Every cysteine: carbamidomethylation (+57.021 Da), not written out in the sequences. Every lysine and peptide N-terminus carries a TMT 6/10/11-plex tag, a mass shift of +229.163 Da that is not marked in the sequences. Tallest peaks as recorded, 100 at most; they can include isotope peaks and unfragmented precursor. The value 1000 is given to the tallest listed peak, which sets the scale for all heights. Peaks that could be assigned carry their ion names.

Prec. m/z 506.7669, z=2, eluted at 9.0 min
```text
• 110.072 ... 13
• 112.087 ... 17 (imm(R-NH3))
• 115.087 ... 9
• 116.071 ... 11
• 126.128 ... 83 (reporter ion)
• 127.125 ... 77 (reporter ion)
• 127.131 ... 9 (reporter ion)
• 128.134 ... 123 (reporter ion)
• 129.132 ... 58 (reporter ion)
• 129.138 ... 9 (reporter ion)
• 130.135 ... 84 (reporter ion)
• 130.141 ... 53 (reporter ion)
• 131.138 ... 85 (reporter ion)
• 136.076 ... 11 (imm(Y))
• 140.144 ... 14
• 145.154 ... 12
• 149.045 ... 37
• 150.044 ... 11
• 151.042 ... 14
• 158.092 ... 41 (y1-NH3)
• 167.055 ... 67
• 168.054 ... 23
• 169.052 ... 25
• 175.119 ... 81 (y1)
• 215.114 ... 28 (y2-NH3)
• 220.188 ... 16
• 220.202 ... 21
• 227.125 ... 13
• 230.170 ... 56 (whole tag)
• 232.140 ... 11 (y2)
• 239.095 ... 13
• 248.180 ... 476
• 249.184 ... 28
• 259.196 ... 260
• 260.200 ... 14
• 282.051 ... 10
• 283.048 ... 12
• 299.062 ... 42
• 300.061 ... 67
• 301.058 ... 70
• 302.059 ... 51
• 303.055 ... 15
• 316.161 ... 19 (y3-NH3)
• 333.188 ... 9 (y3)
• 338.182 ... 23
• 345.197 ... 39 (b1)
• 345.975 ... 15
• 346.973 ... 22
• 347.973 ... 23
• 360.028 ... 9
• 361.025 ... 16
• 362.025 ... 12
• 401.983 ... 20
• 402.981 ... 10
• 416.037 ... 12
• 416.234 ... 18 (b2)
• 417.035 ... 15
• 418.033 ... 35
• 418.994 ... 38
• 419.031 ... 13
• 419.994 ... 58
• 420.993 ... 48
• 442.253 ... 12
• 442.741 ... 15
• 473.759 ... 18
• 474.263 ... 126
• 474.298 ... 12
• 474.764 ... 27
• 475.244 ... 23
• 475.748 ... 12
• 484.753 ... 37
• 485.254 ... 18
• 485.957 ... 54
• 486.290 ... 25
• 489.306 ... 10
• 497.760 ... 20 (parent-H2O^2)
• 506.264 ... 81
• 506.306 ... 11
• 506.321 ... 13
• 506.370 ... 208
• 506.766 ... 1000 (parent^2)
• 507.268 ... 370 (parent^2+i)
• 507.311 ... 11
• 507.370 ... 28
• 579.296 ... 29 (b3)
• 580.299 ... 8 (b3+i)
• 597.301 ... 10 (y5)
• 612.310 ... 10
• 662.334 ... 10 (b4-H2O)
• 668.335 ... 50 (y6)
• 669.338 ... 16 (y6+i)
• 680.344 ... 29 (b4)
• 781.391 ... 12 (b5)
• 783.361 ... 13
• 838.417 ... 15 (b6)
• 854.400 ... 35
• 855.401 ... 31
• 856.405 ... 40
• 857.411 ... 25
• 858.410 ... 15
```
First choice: DAYTTGR [high]
Elemental formula: C40[13C]4H70N11[15N]O15
Cleavages seen: 6 of 6
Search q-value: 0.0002
Protein match: DNA gyrase subunit A (gyrA, A0A6P1ZJT4)
Position in protein: 245-251
Neutral mass: 1011.519 Da
Order not fixed by the main ion series: none

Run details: Source species: Oceanidesulfovibrio marinus. Sample conditions: run type: fraction series; strain: CS1; material: cells. The protein sample was treated with trypsin for digestion. Setup: Q Exactive Plus, HCD.